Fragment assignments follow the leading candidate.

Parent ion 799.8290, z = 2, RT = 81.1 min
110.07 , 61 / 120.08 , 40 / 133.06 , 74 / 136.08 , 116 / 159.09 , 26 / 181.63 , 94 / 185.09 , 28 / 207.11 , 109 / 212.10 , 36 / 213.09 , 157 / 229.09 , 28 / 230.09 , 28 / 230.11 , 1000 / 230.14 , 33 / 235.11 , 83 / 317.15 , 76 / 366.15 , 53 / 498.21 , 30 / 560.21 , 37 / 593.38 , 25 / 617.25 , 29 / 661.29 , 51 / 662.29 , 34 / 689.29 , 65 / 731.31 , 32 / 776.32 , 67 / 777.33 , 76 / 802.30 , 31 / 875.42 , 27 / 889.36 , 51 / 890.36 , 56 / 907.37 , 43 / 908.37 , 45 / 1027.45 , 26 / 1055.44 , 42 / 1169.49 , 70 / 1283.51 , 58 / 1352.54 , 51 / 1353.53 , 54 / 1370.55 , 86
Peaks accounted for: y1 (133.06); y2 (230.11); y3 (317.15); y10++ (617.25); b2 (235.11); b3 (366.15); b5 (689.29); b6 (776.32); b7 (907.37); y2-H2O (212.10); y2-NH3 (213.09); b7-H2O (889.36); b11-NH3 (1352.54); a2 (207.11); a5 (661.29); int SP (185.09); int NN (229.09); imm H (110.07); imm F (120.08); imm Y (136.08); imm W (159.09); b7-H2O 13C (890.36)
Potential peptides:
1) AYMWHSMFNNSPN (0.99)
PTMs: none | Elemental formula: C71H95N19O20S2 | Calculated monoisotopic mass: 1597.6442 Da | Share of listed intensity explained: 73% | Backbone bonds with an ion: 8 of 12 | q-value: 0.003 | Source protein: (thale cress) hypothetical protein (At2g30710, A0A178VNP5) | Location: 424-436 | Neutral mass: 1597.643 Da | Specificity: one end was not made by the enzyme

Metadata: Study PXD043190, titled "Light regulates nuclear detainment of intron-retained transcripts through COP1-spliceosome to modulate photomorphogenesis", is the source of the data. Origin (species): Arabidopsis thaliana. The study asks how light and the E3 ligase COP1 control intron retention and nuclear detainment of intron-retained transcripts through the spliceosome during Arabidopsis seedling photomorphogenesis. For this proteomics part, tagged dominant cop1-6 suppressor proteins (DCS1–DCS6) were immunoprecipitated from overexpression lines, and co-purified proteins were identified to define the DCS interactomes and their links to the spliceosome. Conditions of this sample: genotype: DCS3 overexpression (HA tag); treatment: immunoprecipitation bait DCS3 (HA tag). Cleavage enzyme: trypsin. Mass spectrometer: Orbitrap Fusion. Fragmentation method: HCD.